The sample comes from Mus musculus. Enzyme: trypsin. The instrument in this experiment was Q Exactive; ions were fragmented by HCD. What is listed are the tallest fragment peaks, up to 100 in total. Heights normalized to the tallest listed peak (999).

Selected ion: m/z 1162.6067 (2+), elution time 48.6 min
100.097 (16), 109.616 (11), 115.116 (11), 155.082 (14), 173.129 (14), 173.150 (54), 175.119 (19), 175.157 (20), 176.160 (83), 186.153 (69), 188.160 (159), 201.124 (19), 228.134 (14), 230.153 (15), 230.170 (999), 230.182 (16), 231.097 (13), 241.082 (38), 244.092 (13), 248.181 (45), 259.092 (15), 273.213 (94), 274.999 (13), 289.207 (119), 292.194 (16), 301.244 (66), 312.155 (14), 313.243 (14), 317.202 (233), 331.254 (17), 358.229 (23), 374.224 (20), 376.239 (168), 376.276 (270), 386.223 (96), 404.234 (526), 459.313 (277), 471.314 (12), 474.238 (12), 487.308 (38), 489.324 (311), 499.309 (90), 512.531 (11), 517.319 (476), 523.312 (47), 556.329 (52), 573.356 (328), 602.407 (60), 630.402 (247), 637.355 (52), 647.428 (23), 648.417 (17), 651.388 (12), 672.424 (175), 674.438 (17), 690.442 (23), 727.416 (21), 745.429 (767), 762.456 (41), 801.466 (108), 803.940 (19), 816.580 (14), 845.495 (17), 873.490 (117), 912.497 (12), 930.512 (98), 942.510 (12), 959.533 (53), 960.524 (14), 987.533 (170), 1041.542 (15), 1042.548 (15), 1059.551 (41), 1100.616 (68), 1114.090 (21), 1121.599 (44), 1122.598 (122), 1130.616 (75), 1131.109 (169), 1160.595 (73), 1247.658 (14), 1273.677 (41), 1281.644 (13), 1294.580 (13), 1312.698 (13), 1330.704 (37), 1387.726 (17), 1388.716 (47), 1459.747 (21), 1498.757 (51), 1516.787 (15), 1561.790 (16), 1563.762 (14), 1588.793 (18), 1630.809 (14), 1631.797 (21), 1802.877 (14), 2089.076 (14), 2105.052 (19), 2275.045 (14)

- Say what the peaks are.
  173.129 is internal SL-CO; 201.124 is internal SL; 228.134 is internal NL; 230.170 is tag ion; 231.097 is internal TE; 241.082 is internal EE-H2O; 244.092 is internal DQ; 259.092 is internal EE; 289.207 is a1; 317.202 is b1; 376.239 is a2; 376.276 is y1; 386.223 is b2-H2O; 404.234 is b2; 459.313 is y2-CH4SO; 489.324 is a3; 499.309 is b3-H2O; 517.319 is b3; 523.312 is y2; 573.356 is y3-CH4SO; 602.407 is a4; 630.402 is b4; 637.355 is y3; 672.424 is y4-CH4SO; 727.416 is b5-H2O; 745.429 is b5; 801.466 is y5-CH4SO; 845.495 is a6; 873.490 is b6; 930.512 is y6-CH4SO; 959.533 is a7; 987.533 is b7; 1059.551 is y7-CH4SO; 1100.616 is b8; 1160.595 is y8-CH4SO; 1273.677 is y9-CH4SO; 1312.698 is b10-H2O; 1330.704 is b10; 1387.726 is y10-CH4SO; 1459.747 is b11; 1588.793 is b12; 1630.809 is y12-CH4SO

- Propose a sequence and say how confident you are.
  (tmt)-SSLLDQNLTEEEVNM(ox)K(tmt)
P(correct): 99%

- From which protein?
  Dystonin (Dst, Q91ZU6), residues 591 to 606.

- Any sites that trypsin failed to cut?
  None present.